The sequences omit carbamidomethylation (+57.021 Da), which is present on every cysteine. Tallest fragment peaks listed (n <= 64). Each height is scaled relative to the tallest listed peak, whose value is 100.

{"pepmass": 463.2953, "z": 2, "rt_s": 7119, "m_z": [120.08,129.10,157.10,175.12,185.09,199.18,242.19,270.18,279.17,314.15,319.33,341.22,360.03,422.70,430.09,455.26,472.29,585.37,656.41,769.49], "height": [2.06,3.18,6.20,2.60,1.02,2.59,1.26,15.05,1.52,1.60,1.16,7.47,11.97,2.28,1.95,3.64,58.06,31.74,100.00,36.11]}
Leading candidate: (+43.01)-IIAPLVTR
Conf.: tentative
Other candidates: (+43.01)-IIALPVTR [tentative]
Two adjacent residues could be the other way round.
Precursor neutral mass: 924.576 Da
Ions assigned, taking the likeliest candidate: 129.10 a1 | 157.10 b1 | 175.12 y1 | 242.19 a2 | 270.18 b2 | 341.22 b3 | 585.37 y5 | 656.41 y6 | 769.49 y7

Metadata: Organism: Homo sapiens. Sample details: clinical group: ovarian cancer metastasis; extract: ECM enrichment, urea solubilization, trypsin digest. Protein cleavage by trypsin. Instrument used: Q Exactive.